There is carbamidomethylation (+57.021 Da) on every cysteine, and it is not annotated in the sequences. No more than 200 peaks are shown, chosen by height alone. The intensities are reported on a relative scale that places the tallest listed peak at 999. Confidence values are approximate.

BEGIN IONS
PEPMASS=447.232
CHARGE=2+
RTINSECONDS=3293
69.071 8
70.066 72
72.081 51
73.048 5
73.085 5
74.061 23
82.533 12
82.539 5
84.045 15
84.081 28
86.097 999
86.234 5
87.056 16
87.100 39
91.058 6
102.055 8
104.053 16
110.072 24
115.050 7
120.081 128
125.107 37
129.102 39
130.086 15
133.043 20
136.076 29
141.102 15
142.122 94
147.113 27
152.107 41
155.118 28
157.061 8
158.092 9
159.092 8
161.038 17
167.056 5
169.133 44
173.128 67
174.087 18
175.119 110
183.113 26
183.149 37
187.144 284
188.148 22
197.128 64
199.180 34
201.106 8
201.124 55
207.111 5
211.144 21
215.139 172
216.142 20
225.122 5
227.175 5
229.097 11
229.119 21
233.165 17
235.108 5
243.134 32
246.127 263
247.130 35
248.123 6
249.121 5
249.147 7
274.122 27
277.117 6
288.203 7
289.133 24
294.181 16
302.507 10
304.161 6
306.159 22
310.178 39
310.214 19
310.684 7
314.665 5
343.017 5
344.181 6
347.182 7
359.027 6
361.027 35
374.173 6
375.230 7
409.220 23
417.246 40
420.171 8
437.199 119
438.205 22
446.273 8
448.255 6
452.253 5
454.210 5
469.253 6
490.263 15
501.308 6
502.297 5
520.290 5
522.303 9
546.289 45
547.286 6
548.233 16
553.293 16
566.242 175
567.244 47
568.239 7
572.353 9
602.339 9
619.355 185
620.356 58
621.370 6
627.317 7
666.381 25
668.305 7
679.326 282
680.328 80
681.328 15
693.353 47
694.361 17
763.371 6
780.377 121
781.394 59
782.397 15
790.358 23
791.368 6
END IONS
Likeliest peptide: LTLEMMR
Estimated confidence: firm
Mods: none; Elemental formula: C37H68N10O11S2; Cleavages seen: 6 of 6; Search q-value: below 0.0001; Measured neutral mass: 892.449 Da; Stretches of unproven order: none
Marked peaks: 86.10 immonium L/I, 187.14 a2, 679.33 y5, 566.24 y4, 215.14 b2, 780.38 y6, 437.20 y3, 175.12 y1, 680.33 y5 isotope, 197.13 b2-H2O, 567.24 y4 isotope, 87.10 immonium L/I isotope, 243.13 int(LE), 289.13 y2-NH3, 74.06 immonium T, 438.21 y3 isotope, 306.16 y2, 188.15 a2 isotope, 216.14 b2 isotope, 310.21 b3-H2O, 104.05 immonium M, 548.23 y4-H2O, 84.05 immonium E-H2O, 681.33 y5 2nd isotope, 158.09 y1-NH3, 420.17 y3-NH3, 102.06 immonium E, 374.17 int(LEM), 344.18 int(TLE), 225.12 int(LE-H2O)

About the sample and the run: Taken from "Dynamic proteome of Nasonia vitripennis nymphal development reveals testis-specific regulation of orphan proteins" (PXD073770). Sample: Nasonia vitripennis. The proteins were cleaved with trypsin. The instrument used was Q Exactive HF.